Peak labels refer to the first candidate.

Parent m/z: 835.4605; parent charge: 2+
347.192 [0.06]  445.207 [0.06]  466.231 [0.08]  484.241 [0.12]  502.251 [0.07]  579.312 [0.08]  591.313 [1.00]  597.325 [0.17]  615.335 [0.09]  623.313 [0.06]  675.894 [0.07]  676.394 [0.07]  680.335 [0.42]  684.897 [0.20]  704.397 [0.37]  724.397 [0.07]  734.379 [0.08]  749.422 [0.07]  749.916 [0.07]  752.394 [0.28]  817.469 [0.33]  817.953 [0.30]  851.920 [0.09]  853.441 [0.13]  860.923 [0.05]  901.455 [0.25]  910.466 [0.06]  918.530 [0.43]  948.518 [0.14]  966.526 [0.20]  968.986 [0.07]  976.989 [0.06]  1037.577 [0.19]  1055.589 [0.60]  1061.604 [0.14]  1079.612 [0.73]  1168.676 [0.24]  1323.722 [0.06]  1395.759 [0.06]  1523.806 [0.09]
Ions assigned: 591.31 -> y5; 1079.61 -> b10; 1055.59 -> y9; 918.53 -> y8; 704.40 -> y6; 752.39 -> b7; 1168.68 -> y10; 684.90 -> y12^2; 966.53 -> b9; 1037.58 -> y9-H2O; 597.33 -> b6-H2O; 948.52 -> b9-H2O; 1061.60 -> b10-H2O; 853.44 -> b8; 484.24 -> b5-H2O; 1523.81 -> b14; 615.34 -> b6; 734.38 -> b7-H2O; 676.39 -> y12-H2O^2 iso1; 724.40 -> a7; 675.89 -> y12-H2O^2; 502.25 -> b5; 749.42 -> y13^2; 347.19 -> y3; 445.21 -> int. PFAE; 1323.72 -> b12
Assignment: ATESLLHTILPFAEK
Probability correct: 99%
Competing matches: n/a
Mods: none
Elemental formula: C77H124N18O23
Mass error: -1.3 ppm
Bond coverage: 10 of 14
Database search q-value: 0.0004
Neutral mass: 1668.906 Da
Residues the ladder does not order: A1-T2, S4-L5, P11-F12, A13-E14

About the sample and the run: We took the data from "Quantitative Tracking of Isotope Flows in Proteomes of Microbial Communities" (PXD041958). Recorded for this sample: organism: acid mine drainage microbial community; material: biofilm; time: time point 0; setting: laboratory bioreactor, 40 °C, aerobic. Enzyme used for proteolysis: trypsin. The instrument was LTQ Orbitrap Velos, and the fragmentation method was CID.